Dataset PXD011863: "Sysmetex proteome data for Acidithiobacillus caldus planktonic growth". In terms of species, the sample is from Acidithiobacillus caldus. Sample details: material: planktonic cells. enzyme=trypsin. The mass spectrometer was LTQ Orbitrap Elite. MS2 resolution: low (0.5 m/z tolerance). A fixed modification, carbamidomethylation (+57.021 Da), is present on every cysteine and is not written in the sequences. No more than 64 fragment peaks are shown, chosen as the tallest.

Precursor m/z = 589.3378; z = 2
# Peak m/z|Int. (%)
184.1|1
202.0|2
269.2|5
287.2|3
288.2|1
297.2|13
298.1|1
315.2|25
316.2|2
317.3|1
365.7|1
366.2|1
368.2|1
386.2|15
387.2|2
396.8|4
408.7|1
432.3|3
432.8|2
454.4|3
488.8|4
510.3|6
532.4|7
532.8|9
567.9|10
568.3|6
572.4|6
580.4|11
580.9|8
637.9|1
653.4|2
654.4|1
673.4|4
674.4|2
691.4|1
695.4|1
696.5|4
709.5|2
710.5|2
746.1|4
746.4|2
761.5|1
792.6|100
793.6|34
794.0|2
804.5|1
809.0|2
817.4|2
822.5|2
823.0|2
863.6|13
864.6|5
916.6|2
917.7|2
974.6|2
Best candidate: [Carbamyl]-ASLAPVAAHLGK, moderate
Assignments: 454.4 is y4+, 792.6 is y8+, 396.8 is y8++, 863.6 is y9+ +A, 432.3 is y9++, 488.8 is y10++ +L, 532.4 is y11++ +S, 202.0 is b2+ +[Carbamyl]-AS, 315.2 is b3+ +L, 386.2 is b4+ +A, 653.4 is b7+ +PVA, 974.6 is b10+ +AHL, 297.2 is b3-H2O+, 287.2 is a3+, 696.5 is a8+, 580.4 is precursor-H2O++, 387.2 is b4+ M+1, 654.4 is b7+ M+1, 793.6 is y8+ M+1, 864.6 is y9+ M+1